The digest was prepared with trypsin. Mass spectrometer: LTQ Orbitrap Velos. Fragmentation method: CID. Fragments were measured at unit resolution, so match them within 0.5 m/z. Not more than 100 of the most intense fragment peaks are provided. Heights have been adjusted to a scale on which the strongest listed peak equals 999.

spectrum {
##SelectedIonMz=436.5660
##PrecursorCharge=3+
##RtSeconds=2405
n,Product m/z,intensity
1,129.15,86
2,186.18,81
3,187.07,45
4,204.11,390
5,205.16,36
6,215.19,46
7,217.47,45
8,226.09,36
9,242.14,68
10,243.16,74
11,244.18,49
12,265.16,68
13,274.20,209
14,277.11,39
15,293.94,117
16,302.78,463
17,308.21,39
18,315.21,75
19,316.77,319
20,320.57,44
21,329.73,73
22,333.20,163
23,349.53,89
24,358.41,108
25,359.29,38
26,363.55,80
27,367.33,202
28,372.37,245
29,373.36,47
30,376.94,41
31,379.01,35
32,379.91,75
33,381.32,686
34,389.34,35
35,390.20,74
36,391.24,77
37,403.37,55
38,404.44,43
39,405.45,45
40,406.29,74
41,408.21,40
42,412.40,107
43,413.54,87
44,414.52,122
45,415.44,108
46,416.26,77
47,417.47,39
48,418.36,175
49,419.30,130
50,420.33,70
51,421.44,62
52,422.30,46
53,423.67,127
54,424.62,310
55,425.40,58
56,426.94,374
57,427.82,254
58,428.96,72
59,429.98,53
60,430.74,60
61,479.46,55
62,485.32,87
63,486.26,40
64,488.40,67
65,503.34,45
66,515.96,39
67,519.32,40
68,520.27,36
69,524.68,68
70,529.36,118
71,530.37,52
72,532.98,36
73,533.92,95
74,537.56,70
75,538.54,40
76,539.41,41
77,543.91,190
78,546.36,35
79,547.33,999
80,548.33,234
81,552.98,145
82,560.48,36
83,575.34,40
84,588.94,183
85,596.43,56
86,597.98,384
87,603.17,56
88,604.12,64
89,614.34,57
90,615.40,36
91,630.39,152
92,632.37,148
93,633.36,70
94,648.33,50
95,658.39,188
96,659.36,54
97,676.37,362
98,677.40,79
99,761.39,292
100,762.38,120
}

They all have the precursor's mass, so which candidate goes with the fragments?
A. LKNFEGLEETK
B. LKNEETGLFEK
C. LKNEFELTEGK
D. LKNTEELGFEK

The answer is C, LKNEFELTEGK. The number of matched b and y ions is 10 for A, 9 for B, 18 for C and 7 for D.

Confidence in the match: secure
Ions assigned: y1-H2O (129.15); y2-H2O (186.18); y2 (204.11); b2 (242.14); y5^2 (274.20); y3-H2O (315.21); b5^2 (316.77); y3 (333.20); b6-H2O^2 (372.37); b6^2 (381.32); y7^2 (412.40); b4 (485.32); y5-H2O (529.36); y5-H2O 13C (530.37); y9^2 (533.92); b9-H2O^2 (543.91); y5 (547.33); y5 13C (548.33); b9^2 (552.98); y10-H2O^2 (588.94); y10^2 (597.98); b5 (632.37); b5 13C (633.36); y6-H2O (658.39); y6 (676.37); y6 13C (677.40); b6 (761.39); b6 13C (762.38)